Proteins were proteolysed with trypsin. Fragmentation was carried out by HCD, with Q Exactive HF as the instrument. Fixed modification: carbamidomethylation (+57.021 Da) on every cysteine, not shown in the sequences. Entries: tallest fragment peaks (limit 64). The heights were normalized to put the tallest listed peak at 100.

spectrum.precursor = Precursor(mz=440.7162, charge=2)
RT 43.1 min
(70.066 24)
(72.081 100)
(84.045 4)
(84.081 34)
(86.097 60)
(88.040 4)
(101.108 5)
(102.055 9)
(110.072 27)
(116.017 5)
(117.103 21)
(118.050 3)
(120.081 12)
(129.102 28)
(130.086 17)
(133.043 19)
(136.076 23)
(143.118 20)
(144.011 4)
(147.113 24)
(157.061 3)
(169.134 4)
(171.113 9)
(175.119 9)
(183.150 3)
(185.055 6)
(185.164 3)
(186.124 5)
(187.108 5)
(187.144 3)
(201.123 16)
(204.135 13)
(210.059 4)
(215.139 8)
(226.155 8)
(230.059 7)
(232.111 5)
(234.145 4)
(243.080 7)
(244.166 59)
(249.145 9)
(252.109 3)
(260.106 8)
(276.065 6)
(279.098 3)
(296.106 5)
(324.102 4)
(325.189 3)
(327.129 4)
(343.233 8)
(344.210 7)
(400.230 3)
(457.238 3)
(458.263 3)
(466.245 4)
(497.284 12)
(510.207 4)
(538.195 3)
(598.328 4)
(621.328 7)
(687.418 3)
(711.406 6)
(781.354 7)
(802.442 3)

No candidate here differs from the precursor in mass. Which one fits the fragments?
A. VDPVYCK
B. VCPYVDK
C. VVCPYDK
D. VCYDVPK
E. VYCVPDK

D, sequence VCYDVPK. Tally of matched b and y ions: 2 for A, 4 for B, 2 for C, 8 for D and 3 for E.

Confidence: secure, 99%
What each peak is: 72.081 [imm V], 244.166 [y2], 84.081 [imm K-NH3], 129.102 [y1-H2O], 147.113 [y1], 70.066 [imm P], 136.076 [imm Y], 133.043 [imm C(cam)], 130.086 [y1-NH3], 260.106 [b2], 226.155 [y2-H2O], 343.233 [y3], 781.354 [y6], 621.328 [y5], 101.108 [imm K], 232.111 [a2], 88.040 [imm D], 458.263 [y4], 538.195 [b4]